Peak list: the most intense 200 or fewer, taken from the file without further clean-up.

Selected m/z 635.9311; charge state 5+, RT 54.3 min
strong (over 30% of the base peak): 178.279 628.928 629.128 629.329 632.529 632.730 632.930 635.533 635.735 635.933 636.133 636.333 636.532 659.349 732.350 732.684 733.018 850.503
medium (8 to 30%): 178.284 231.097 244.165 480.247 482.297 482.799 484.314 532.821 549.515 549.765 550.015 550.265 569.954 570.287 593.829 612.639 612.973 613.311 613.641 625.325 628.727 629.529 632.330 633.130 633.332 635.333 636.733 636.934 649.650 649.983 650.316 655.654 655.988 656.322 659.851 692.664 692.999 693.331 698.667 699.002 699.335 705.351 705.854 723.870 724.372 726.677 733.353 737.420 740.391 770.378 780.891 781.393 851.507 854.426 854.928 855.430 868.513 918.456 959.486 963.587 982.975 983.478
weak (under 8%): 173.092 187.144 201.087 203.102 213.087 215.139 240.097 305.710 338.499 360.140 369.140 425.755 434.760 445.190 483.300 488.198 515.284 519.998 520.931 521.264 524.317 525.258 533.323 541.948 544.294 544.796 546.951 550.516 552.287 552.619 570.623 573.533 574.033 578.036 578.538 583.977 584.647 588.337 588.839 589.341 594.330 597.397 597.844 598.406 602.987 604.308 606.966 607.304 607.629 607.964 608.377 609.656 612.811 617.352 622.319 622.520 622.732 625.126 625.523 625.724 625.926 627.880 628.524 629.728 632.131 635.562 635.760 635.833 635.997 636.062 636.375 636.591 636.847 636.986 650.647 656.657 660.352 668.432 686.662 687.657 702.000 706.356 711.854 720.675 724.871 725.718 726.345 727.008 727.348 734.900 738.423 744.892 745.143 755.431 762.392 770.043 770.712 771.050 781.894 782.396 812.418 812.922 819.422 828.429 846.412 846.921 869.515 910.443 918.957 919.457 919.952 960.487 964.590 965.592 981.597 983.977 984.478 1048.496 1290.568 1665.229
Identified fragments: a2 = 173.092, b2 = 201.087, y2 = 244.165, int TEE = 360.140, b8-H2O^2 = 425.755, b8^2 = 434.760, y8^2 = 480.247, b9-H2O^2 = 482.297, b9-H2O^2 iso1 = 482.799, b9-H2O^2 iso2 = 483.300, int LKLE = 484.314, int TEEQ = 488.198, y13^3 = 520.931, b10-H2O^2 = 532.821, b10-H2O^2 iso1 = 533.323, y9^2 = 544.294, y9^2 iso1 = 544.796, y14^3 = 569.954, y14^3 iso1 = 570.287, y14^3 iso2 = 570.623, y10^2 = 593.829, y10^2 iso1 = 594.330, b6-H2O = 608.377, y15^3 = 612.639, y15^3 iso1 = 612.973, y15^3 iso2 = 613.311, y15^3 iso3 = 613.641, precursor-H2O^5 = 632.330, precursor-NH3^5 = 632.529, precursor-NH3^5 iso1 = 632.730, precursor-NH3^5 iso2 = 632.930, precursor-NH3^5 iso3 = 633.130, precursor^5 = 635.933, precursor^5 iso1 = 636.133, precursor^5 iso2 = 636.333, precursor^5 iso3 = 636.532, y16^3 = 655.654, y16^3 iso1 = 655.988, y16^3 iso2 = 656.322, y16^3 iso3 = 656.657, y11^2 = 659.349, y11^2 iso1 = 659.851, y11^2 iso2 = 660.352, y17^3 = 698.667, y17^3 iso1 = 699.002, y17^3 iso2 = 699.335, y12^2 = 723.870, y12^2 iso1 = 724.372, y12^2 iso2 = 724.871, y18^3 = 732.350, y18^3 iso1 = 732.684, y18^3 iso2 = 733.018, y18^3 iso3 = 733.353, b13^2 = 734.900, b7-H2O = 737.420, b7-H2O iso1 = 738.423, b7 = 755.431, y19^3 = 770.043, y19^3 iso1 = 770.378, y19^3 iso2 = 770.712, y19^3 iso3 = 771.050, y13^2 = 780.891, y13^2 iso1 = 781.393, y13^2 iso2 = 781.894, y13^2 iso3 = 782.396, b8-H2O = 850.503, b8-H2O iso1 = 851.507, y14^2 = 854.426, y14^2 iso1 = 854.928, y14^2 iso2 = 855.430, b8 = 868.513, b8 iso1 = 869.515, y15^2 = 918.456, y15^2 iso1 = 918.957, y15^2 iso2 = 919.457, y15^2 iso3 = 919.952, y8 = 959.486, y8 iso1 = 960.487, b9-H2O = 963.587, b9-H2O iso1 = 964.590, b9-H2O iso2 = 965.592, b9 = 981.597, y16^2 = 982.975, y16^2 iso1 = 983.478, y16^2 iso2 = 983.977, y16^2 iso3 = 984.478
Sequences that fit:
#1 EAALKLELLTEEQFNEMVKPEDM[Oxidation]VKPK | 99%
Formula: C140H231N33O46S2
Mass error: -0.0 ppm
Bonds covered: 15 of 26
Protein: Fumarate hydratase class II (fumC, P07343)

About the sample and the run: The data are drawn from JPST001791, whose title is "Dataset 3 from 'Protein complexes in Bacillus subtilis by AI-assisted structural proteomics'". Species: Bacillus subtilis subsp. subtilis str. 168. Conditions of this sample: strain: 168; material: cells, soluble proteome; treatment: in-cell crosslinking with DSSO; extract: crosslinked peptides enriched by cation exchange and size exclusion chromatography. Peptides were produced with trypsin as the protease. These spectra were measured on Orbitrap Fusion Lumos.